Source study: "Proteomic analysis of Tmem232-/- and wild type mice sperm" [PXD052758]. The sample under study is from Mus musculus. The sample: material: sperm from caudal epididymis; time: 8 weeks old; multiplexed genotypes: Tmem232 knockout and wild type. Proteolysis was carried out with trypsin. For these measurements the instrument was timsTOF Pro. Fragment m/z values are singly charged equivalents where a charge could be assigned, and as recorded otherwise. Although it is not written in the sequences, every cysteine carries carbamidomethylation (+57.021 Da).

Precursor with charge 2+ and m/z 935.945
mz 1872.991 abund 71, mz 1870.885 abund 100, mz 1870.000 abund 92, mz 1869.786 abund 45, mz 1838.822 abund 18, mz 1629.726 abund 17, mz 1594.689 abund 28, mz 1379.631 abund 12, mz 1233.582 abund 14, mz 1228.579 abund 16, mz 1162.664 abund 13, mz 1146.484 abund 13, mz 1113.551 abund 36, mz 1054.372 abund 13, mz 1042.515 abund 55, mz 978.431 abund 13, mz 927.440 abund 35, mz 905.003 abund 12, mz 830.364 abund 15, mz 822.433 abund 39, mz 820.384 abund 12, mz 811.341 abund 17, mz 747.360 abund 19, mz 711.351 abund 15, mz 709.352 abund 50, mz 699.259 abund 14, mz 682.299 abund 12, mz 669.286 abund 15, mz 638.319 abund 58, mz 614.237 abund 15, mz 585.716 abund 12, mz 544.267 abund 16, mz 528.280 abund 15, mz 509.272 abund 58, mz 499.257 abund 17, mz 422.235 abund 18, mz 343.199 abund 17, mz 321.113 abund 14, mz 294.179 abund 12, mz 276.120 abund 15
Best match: AGLEQGSDAGYLAESQKF
Reliability: 0.99
Close rivals: nothing close
Molecular formula: C81H123N21O30; Monoisotopic mass: 1869.8745 Da; Matched intensity: 49%; Bonds covered: 11 of 17; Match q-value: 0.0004; Observed mass: 1869.875 Da; Peptide ends: one end was not made by the enzyme
Matched peaks:
mz 1872.991 abund 71 (n/a), mz 1870.885 abund 100 (p), mz 1870.000 abund 92 (n/a), mz 1869.786 abund 45 (n/a), mz 1838.822 abund 18 (n/a), mz 1629.726 abund 17 (y15), mz 1594.689 abund 28 (n/a), mz 1379.631 abund 12 (n/a), mz 1233.582 abund 14 (b13), mz 1228.579 abund 16 (y11), mz 1162.664 abund 13 (n/a), mz 1146.484 abund 13 (n/a), mz 1113.551 abund 36 (y10), mz 1054.372 abund 13 (n/a), mz 1042.515 abund 55 (y9), mz 978.431 abund 13 (n/a), mz 927.440 abund 35 (p-NH3++), mz 905.003 abund 12 (n/a), mz 830.364 abund 15 (n/a), mz 822.433 abund 39 (y7), mz 820.384 abund 12 (n/a), mz 811.341 abund 17 (n/a), mz 747.360 abund 19 (n/a), mz 711.351 abund 15 (n/a), mz 709.352 abund 50 (y6), mz 699.259 abund 14 (n/a), mz 682.299 abund 12 (n/a), mz 669.286 abund 15 (n/a), mz 638.319 abund 58 (y5), mz 614.237 abund 15 (n/a), mz 585.716 abund 12 (n/a), mz 544.267 abund 16 (n/a), mz 528.280 abund 15 (n/a), mz 509.272 abund 58 (y4), mz 499.257 abund 17 (b5), mz 422.235 abund 18 (y3), mz 343.199 abund 17 (n/a), mz 321.113 abund 14 (n/a), mz 294.179 abund 12 (y2), mz 276.120 abund 15 (n/a)